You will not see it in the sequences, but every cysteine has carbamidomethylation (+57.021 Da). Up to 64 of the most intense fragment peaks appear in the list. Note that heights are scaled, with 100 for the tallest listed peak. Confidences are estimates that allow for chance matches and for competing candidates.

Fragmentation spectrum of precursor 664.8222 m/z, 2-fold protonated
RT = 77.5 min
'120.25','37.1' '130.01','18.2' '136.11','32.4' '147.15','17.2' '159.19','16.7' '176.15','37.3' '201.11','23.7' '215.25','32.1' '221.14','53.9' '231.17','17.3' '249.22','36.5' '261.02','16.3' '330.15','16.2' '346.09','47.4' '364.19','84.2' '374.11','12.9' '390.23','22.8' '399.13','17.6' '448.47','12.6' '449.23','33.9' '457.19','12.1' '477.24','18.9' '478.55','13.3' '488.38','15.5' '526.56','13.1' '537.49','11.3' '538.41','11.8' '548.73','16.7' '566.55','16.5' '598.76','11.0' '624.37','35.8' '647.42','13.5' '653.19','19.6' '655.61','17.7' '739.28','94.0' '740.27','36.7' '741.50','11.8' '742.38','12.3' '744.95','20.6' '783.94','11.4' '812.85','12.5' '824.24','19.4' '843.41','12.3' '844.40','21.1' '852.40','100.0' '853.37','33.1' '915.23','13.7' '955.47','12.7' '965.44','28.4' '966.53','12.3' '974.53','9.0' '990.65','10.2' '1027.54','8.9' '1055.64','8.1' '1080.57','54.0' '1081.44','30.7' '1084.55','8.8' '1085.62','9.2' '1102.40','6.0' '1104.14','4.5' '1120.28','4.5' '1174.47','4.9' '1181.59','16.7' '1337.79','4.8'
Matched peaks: 147.15: y1; 390.23: y3; 624.37: y5; 739.28: y6; 852.40: y7; 965.44: y8; 1080.57: y9; 1181.59: y10; 249.22: b2; 364.19: b3; 477.24: b4; 231.17: b2-H2O; 346.09: b3-H2O; 221.14: a2; 449.23: a4; 740.27: y6 isotope; 853.37: y7 isotope; 966.53: y8 isotope; 1081.44: y9 isotope
ID: FTDILN[Deamidated]SFNEK (prob. 98%)
Mass error: +0.2 ppm
Share of listed intensity explained: 54%
Cleavages seen: 8 of 10
Order not shown by the fragments: S7-F8, N9-E10

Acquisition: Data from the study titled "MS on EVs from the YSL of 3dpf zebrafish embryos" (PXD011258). The sample derives from Danio rerio. The study characterises extracellular vesicles (exosomes) in zebrafish using CD63-pHluorin as a marker. EVs from cultured zebrafish fibroblasts were profiled first. Then EVs from dissociated 3 dpf embryos expressing CD63-pHluorin in the yolk syncytial layer were enriched by GFP-trap and compared with a background pull-down from non-expressing control embryos. Conditions of this sample: material: extracellular vesicles. For digestion, trypsin was used. Instrument used: LTQ Orbitrap. Fragmentation used: HCD. Fragment masses are of low resolution, good to about 0.5 m/z.